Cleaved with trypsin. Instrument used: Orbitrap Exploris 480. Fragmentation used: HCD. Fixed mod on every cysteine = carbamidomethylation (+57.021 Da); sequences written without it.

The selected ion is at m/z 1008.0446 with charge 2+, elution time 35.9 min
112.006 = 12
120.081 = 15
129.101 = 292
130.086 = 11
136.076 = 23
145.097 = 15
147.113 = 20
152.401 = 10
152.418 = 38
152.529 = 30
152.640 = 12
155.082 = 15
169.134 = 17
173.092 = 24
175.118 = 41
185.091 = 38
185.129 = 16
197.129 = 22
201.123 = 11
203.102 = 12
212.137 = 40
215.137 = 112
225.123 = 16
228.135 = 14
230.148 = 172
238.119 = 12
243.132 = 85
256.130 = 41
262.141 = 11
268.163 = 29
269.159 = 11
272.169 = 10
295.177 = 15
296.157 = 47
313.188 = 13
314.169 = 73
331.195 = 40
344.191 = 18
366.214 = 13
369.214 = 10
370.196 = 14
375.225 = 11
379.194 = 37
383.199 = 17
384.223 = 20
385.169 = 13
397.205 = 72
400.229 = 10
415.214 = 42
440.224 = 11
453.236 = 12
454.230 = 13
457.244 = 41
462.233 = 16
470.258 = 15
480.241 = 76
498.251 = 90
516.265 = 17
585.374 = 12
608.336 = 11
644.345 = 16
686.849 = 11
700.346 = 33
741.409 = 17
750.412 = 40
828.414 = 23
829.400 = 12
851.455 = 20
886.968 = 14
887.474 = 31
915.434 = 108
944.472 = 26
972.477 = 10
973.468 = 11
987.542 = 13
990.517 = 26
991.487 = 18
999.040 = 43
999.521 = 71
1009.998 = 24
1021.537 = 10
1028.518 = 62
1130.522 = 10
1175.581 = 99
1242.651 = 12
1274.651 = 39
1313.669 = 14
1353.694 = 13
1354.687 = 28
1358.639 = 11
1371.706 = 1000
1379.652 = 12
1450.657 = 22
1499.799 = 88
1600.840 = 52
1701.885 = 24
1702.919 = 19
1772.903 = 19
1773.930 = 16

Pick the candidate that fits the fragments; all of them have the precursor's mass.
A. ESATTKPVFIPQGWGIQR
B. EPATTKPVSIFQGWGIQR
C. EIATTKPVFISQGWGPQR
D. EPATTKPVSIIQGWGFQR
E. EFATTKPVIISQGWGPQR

C (EIATTKPVFISQGWGPQR). b and y ions matched to peaks: 1 for A, 1 for B, 22 for C, 1 for D and 8 for E.

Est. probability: 99%
Peaks accounted for: 1371.706 is y12 | 230.148 is int(TK) | 215.137 is a2 | 915.434 is y8 | 1175.581 is y10 | 498.251 is b5-H2O | 1499.799 is y13 | 243.132 is b2 | 314.169 is b3 | 397.205 is b4-H2O | 999.521 is prec-NH3 2+ | 1028.518 is y9 | 1600.840 is y14 | 296.157 is b3-H2O | 999.040 is prec-H2O 2+ | 415.214 is b4 | 175.118 is y1 | 457.244 is y4 | 212.137 is int(TK-H2O) | 750.412 is y13 2+ | 331.195 is int(TTK) | 1274.651 is y11 | 185.091 is int(TT-H2O) | 700.346 is y6 | 1354.687 is y12-NH3 | 173.092 is int(AT) | 1701.885 is y15 | 828.414 is y7 | 851.455 is y15 2+ | 1772.903 is y16 | 344.191 is int(PVF) | 741.409 is b7 | 383.199 is y3-NH3 | 516.265 is b5 | 225.123 is b2-H2O | 644.345 is b6 | 120.081 is immonium F | 155.082 is int(GP) | 145.097 is int(AT-CO) | 886.968 is y16 2+ | 987.542 is b9 | 1353.694 is y12-H2O | 203.102 is int(TT) | 440.224 is y4-NH3 | 201.123 is int(IS) | 400.229 is y3